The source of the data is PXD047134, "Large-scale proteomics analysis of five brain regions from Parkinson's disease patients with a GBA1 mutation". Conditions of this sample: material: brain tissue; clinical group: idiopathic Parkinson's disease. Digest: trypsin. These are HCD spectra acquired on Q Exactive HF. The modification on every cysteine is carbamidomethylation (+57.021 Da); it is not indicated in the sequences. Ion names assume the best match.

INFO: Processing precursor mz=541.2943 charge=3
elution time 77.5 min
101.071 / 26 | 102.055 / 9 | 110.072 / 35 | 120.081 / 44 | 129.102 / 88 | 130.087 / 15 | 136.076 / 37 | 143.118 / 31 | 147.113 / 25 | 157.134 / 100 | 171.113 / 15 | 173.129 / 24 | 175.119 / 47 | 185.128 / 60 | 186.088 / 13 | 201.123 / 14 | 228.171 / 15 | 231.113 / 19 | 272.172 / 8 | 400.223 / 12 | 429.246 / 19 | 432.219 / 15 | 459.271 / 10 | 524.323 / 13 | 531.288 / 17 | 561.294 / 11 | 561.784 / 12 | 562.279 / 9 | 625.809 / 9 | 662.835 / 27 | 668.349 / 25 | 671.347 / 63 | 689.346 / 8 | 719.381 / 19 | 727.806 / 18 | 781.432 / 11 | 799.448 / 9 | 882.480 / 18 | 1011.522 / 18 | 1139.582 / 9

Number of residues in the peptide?
Peptide length = 14 residues.

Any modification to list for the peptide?
Modifications to report: none.

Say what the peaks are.
y1 (175.12); y3 (432.22); y4 (531.29); y5 (668.35); y6 (781.43); y7 (882.48); y8 (1011.52); y9 (1139.58); y11^2 (662.84); y12^2 (719.38); b2 (185.13); y9-H2O^2 (561.29); y9-NH3^2 (561.78); y10-NH3^2 (625.81); a2 (157.13); internal LG-CO (143.12); internal LG (171.11); internal GQ (186.09); immonium Q (101.07); immonium E (102.06); immonium H (110.07)

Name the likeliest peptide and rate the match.
AILGQQETLHVQER, probability 0.99

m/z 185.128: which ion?
mz=185.128; ion=b2; description=the first 2 residues (AI), charge 1+

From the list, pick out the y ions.
y1, y3, y4, y5, y6, y7, y8, y9, y11 and y12.

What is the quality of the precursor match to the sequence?
Calculated m/z: 541.2934; error: +1.7 ppm.